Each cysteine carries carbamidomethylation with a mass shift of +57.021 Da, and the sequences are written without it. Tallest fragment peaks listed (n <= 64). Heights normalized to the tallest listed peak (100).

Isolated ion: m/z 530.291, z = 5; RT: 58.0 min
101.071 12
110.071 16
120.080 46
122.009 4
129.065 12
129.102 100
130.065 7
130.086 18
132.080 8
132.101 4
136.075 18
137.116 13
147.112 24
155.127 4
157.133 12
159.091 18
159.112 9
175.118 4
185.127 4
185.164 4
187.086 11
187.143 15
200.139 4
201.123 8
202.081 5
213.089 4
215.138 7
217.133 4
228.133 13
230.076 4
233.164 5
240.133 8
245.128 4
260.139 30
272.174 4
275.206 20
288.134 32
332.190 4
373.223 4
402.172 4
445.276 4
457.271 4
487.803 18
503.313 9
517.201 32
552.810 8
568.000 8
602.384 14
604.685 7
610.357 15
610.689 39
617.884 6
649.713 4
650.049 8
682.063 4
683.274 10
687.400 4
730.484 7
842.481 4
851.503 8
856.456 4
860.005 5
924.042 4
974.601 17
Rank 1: TWNDPSVQQDIKFLPFKVVEKK at M+1
How sure: 90%
Mods: none
Elemental formula: C124H192N30O34
Monoisotopic mass: 2645.4217 Da
Explained intensity: 61%
Protein: Endoplasmic reticulum chaperone BiP (HSPA5, P11021)
Protein's organism: Homo sapiens
Measured neutral mass: 2646.419 Da (M+1 peak)
Order not shown by the fragments: T1-W2, P5-V7, Q9-K12, F13-L14, P15-F16, V19-E20
Identified fragments:
| m/z | ion |
|---|---|
| 101.071 | Imm-Q |
| 120.080 | Imm-F |
| 129.102 | y1-H2O |
| 130.086 | y1-NH3 |
| 147.112 | y1 |
| 159.091 | Imm-W |
| 200.139 | VQ-CO internal |
| 202.081 | ND-CO internal |
| 217.133 | PF-CO internal |
| 228.133 | VQ internal |
| 230.076 | ND internal |
| 245.128 | PF internal |
| 260.139 | a2 |
| 275.206 | y2 |
| 288.134 | b2 |
| 373.223 | PFK internal |
| 402.172 | b3 |
| 487.803 | y8²⁺ |
| 503.313 | y4 |
| 517.201 | b4 |
| 602.384 | y5 |
| 617.884 | y10²⁺ |
| 683.274 | b6-H2O |
| 730.484 | y6 |
| 851.503 | y14-NH3²⁺ |
| 860.005 | y14²⁺ |
| 924.042 | y15²⁺ |
| 974.601 | y8 |

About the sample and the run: Organism(s): Homo sapiens. Sample details: material: cell lysate; method: SILAC, Q Exactive; silac pair: MCF-10A vs MCF-7. Cleavage enzyme: trypsin. Dissociation method: HCD.